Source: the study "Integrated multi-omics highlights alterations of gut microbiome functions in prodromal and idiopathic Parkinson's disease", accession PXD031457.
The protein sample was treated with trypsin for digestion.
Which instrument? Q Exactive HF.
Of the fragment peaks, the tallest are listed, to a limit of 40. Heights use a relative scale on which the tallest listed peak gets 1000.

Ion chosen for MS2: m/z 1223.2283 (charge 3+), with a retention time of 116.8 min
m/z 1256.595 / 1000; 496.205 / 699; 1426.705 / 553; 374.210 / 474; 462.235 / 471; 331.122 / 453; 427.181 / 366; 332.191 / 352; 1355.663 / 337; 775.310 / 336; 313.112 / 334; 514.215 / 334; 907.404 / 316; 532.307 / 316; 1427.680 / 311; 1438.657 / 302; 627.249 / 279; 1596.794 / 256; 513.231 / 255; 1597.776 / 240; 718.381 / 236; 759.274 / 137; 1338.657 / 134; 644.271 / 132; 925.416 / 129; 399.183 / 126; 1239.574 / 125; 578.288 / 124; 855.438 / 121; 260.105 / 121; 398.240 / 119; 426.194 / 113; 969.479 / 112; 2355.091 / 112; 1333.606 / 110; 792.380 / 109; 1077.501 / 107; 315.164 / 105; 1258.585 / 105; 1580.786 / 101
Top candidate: QSDLSMMPIYFGVDDENEGLAVGTENHWTVNAK
Reliability: fairly confident
Next best: none
Formula: C159H239N41O55S2
Calculated monoisotopic mass: 3666.6607 Da
Bonds covered: 11 of 32
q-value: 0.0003
Residues the ladder does not order: Q1-D3, L4-F11, G12-E18, G19-L20, G23-E25, T29-V30, N31-K33
Assignments: 313.112 = b3-H2O; 315.164 = y3-NH3; 331.122 = b3; 332.191 = y3; 426.194 = b4-H2O; 427.181 = b4-NH3; 513.231 = b5-H2O; 514.215 = b5-NH3; 532.307 = y5; 644.271 = b6-H2O; 718.381 = y6; 775.310 = b7-H2O; 855.438 = y7; 969.479 = y8; 1239.574 = y11-NH3; 1256.595 = y11; 1338.657 = y12-NH3; 1355.663 = y12; 1426.705 = y13; 1596.794 = y15; 2355.091 = y22